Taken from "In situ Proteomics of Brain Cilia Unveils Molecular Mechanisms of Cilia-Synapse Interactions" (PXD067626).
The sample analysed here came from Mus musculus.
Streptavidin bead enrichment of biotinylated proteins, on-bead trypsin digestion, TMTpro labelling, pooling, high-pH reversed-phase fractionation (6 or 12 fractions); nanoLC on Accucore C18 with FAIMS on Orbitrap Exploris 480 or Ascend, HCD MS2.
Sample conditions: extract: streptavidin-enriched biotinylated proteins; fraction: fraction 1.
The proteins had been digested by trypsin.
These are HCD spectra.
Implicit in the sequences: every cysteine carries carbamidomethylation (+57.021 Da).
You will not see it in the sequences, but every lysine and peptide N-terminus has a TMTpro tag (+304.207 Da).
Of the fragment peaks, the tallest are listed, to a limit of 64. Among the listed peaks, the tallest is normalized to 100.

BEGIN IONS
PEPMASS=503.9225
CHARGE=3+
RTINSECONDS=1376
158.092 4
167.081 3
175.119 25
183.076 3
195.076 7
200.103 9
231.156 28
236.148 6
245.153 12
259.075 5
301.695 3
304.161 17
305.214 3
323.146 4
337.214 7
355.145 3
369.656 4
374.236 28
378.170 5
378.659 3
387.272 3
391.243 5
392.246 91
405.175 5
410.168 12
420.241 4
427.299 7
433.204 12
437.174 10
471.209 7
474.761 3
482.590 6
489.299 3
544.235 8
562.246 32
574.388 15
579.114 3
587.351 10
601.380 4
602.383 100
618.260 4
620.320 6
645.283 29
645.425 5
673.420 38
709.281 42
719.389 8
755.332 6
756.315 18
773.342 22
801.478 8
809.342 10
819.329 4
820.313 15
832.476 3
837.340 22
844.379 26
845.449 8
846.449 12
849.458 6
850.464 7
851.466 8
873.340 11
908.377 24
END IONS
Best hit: SPLAQM[Oxidation]EEER
Match confidence: firm, 99%
Molecular formula: C56[13C]7H105N15[15N]2O23S; Calculated monoisotopic mass: 1508.7465 Da; Error: -0.6 ppm; Cleavages seen: 9 of 9
Fragment ions: 158.092 is y1-NH3 | 175.119 is y1 | 200.103 is int(AQ) | 304.161 is y2 | 305.214 is intact tag | 323.146 is y5-CH4SO++ | 355.145 is y5++ | 392.246 is b1 | 410.168 is y6-H2O++ | 433.204 is y3 | 482.590 is parent-CH4SO+++ | 489.299 is b2 | 544.235 is y4-H2O | 562.246 is y4 | 574.388 is a3 | 602.383 is b3 | 645.283 is y5-CH4SO | 645.425 is a4 | 673.420 is b4 | 709.281 is y5 | 773.342 is y6-CH4SO | 801.478 is b5 | 819.329 is y6-H2O | 820.313 is y6-NH3 | 837.340 is y6 | 844.379 is y7-CH4SO | 908.377 is y7